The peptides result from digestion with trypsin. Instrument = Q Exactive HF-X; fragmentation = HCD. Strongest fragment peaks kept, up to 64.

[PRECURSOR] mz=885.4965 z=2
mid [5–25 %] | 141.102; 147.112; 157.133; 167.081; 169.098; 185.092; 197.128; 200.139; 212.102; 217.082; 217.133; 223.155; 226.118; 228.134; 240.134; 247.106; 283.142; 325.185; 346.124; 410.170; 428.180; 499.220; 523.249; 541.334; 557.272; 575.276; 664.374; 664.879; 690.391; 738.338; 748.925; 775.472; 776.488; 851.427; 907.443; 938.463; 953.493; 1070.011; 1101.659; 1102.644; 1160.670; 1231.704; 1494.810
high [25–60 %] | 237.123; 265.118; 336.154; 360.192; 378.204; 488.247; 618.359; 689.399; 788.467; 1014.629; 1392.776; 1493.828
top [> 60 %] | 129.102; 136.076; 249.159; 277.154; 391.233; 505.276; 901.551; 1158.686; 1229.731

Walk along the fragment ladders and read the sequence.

Since the precursor at m/z 885.4965 has charge 2+, its neutral mass is 1768.978 Da.

y ladder, starting at 19.018 for water plus a proton, read from the C-terminus:
y1 147.112: +128.094 = K
y3 391.233: +244.121 = a gap, perhaps F + P, or L/I + M
y4 505.276: +114.043 = N
y5 618.359: +113.083 = L/I
y6 689.399: +71.040 = A
y7 788.467: +99.068 = V
y8 901.551: +113.084 = L/I
y9 1014.629: +113.078 = L/I
y10 1101.659: +87.030 = S
y11 1158.686: +57.027 = G
y12 1229.731: +71.045 = A
y13 1392.776: +163.045 = Y
y14 1493.828: +101.052 = T
Mass difference, last y ion to MH+: 276.16 = a gap, perhaps L/I + Y

The b ions, taken from the N-terminus, build up from a proton (1.007):
b2 277.154: +276.147 = a gap, perhaps L/I + Y
b3 378.204: +101.050 = T

That gives [276.147]TYAGSLLVALN[244.121]K; these steps do not settle the rest. L = Leu or Ile.

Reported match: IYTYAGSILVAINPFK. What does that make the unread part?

The gap of 276.147 is IY, calculated 276.147.
The gap of 244.121 is PF, calculated 244.121.
Its calculated mass is 1768.976 Da, and the precursor gives 1768.978.

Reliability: high
Explained peaks:
- y1-H2O, 129.102
- immonium Y, 136.076
- y1, 147.112
- internal IN-CO, 200.139
- internal NP, 212.102
- internal IN, 228.134
- internal YT-CO, 237.123
- internal YT-H2O, 247.106
- a2, 249.159
- internal YT, 265.118
- b2, 277.154
- internal INP, 325.185
- internal TYA, 336.154
- b3-H2O, 360.192
- b3, 378.204
- y3, 391.233
- internal YTY-H2O, 410.170
- internal YTY, 428.180
- y4-NH3, 488.247
- internal YTYA, 499.220
- y4, 505.276
- b4-H2O, 523.249
- y5, 618.359
- y6, 689.399
- b7-H2O, 738.338
- y7, 788.467
- b8-H2O, 851.427
- y8, 901.551
- y9, 1014.629
- y10, 1101.659
- y11, 1158.686
- y12, 1229.731
- y13, 1392.776
- y14, 1493.828